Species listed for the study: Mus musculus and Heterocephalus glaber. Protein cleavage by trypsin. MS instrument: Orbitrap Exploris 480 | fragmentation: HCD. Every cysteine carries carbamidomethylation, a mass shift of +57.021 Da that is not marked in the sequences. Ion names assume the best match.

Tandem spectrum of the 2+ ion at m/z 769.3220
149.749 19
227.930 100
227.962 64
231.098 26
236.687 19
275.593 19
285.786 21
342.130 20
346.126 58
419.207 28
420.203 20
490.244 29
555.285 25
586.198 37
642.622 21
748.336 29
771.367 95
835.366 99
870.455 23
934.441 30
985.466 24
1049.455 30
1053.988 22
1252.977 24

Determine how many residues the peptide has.
13 residues long.

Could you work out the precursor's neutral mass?
Mass (neutral) 1536.629 Da, computed as (m/z − 1.00728) × 2.

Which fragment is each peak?
835.366: y7; 771.367: y7-CH4SO; 346.126: int. TED; 586.198: b5-H2O; 1049.455: y9; 934.441: y8; 748.336: y6; 490.244: y4; 419.207: y3; 231.098: a2; 985.466: y9-CH4SO; 342.130: b3-H2O

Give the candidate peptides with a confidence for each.
EETEDVSEEAPM[Oxidation]R
Conf.: probable
Could also be: none

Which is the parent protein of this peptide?
Sarcalumenin (Srl, A0AAX6RWF6, Heterocephalus glaber), residues 516 to 528 (not unique: other genes encoding it, 1).

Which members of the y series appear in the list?
y3, y4, y6, y7, y8 and y9.

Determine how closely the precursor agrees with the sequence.
The m/z calculates to 769.3198, so the error is +2.9 ppm.